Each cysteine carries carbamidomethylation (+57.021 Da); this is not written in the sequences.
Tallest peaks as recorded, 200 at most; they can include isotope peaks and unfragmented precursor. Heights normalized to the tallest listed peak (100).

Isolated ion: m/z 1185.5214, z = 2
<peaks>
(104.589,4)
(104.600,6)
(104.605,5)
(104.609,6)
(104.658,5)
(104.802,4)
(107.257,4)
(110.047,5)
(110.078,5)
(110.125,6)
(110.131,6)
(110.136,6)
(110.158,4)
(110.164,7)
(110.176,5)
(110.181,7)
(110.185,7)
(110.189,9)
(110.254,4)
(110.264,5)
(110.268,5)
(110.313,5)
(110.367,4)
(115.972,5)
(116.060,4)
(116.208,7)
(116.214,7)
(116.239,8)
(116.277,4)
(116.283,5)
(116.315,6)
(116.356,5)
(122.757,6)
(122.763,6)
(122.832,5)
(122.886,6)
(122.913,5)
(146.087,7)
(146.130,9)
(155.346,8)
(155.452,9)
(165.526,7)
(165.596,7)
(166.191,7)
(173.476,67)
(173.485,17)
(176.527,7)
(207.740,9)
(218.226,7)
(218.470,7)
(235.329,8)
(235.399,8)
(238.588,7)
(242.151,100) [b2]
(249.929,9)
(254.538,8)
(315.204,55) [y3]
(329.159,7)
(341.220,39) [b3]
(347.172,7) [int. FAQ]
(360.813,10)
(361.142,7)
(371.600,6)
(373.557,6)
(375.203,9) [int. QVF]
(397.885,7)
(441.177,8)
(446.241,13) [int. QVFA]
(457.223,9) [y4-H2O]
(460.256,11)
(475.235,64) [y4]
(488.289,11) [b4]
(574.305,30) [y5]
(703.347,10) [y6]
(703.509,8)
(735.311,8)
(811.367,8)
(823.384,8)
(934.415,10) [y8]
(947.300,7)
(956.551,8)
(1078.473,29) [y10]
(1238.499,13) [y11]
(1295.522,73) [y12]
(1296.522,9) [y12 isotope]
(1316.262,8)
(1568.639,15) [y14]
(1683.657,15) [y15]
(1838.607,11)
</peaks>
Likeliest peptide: IQVFAQDCLGCGSCAEVCPAK [0.99]
Calculated mass: 2369.0272 Da; Precursor error: +0.4 ppm; Share of listed intensity explained: 49%; Bond coverage: 13 of 20; Protein match: Pyruvate:ferredoxin oxidoreductase (poR, Q726T1); Location: 737-757; Order not fixed by the main ion series: I1-Q2, A5-Q6, C8-L9, G12-S13, C14-A15, P19-K21

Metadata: Taxon: Nitratidesulfovibrio vulgaris str. Hildenborough. The sample: strain: Hildenborough DSM 644; material: whole cell pellet; treatment: no sulfamethoxazole; dose: 0 µM; medium: hydrogen, acetate, sulfate; time: day 31, late stationary phase; extract: tryptic digest of crude extract. Cleaved with trypsin. The fragmentation method was HCD, and the measurements were made on Orbitrap Fusion.